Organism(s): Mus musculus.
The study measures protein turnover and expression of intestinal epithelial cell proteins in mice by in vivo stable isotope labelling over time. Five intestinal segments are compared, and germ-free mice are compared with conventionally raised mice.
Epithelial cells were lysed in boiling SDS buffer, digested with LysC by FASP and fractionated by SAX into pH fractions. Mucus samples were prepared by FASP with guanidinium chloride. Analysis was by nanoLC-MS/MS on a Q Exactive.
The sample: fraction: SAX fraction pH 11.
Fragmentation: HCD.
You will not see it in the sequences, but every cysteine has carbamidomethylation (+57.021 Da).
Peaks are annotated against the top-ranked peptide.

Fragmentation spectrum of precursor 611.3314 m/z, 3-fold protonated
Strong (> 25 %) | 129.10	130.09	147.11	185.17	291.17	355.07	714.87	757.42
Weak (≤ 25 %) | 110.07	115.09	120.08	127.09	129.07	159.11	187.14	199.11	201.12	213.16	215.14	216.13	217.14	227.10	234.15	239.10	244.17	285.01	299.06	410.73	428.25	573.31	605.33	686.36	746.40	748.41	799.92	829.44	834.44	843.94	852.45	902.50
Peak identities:
110.07: imm(H)
129.10: y1-H2O
130.09: y1-NH3
147.11: y1
199.11: internal-PE-CO
216.13: y2-H2O
227.10: internal-PE
234.15: y2
291.17: y3
410.73: b6 2+
573.31: b9 2+
605.33: parent-H2O 3+
686.36: b11 2+
714.87: b12 2+
799.92: b14 2+
834.44: b15-H2O 2+
902.50: b7-NH3
Likeliest peptide: [+42.0106]-SQHRLRVPEPEGLGSK
How sure: probable, 90%
Next best: none in contention
PTMs: acetylation on the N-terminus
Formula: C78H130N26O25
Share of listed intensity explained: 55%
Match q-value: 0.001
Protein match: Isoform PLEC-1A of Plectin (Plec, Q9QXS1-3)
Location: 2-17
Taxon: Mus musculus
Measured neutral mass: 1830.972 Da
Order taken from the database: S1-R6, V7-E9, P10-E11